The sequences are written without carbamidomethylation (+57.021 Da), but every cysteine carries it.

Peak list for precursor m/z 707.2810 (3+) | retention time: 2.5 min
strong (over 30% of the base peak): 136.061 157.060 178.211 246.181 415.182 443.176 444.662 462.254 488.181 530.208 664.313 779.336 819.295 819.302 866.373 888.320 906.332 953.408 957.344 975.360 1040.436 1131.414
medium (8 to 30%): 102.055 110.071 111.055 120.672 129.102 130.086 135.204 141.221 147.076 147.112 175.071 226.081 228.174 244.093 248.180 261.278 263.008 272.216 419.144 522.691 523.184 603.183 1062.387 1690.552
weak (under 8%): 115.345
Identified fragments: {"147.112": "y1", "246.181": "y2", "462.254": "y4", "664.313": "y6", "779.336": "y7", "866.373": "y8", "953.408": "y9", "1040.436": "y10", "443.176": "b4", "530.208": "b5", "819.302": "b8", "906.332": "b9", "129.102": "y1-H2O", "130.086": "y1-NH3", "888.320": "b9-H2O", "444.662": "b9-H2O++", "975.360": "b10-H2O", "488.181": "b10-H2O++", "1062.387": "b11-H2O", "415.182": "a4", "147.076": "SS-CO internal", "157.060": "SS-H2O internal", "175.071": "SS internal", "110.071": "Imm-H"}
Possible peptides:
- (-17.03)-QGHHSSSDSSSSSSDSDTDVK 99%
Molecular formula: C80H122N26O42; Explained intensity: 67%; Bond coverage: 12 of 20; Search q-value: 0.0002; Residues the ladder does not order: Q1-H4, S6-D8, S16-D17, T18-D19

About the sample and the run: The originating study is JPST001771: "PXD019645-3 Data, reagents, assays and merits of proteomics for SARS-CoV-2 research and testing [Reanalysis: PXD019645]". Digestion protease: trypsin. The measurements were made on Orbitrap Fusion Lumos.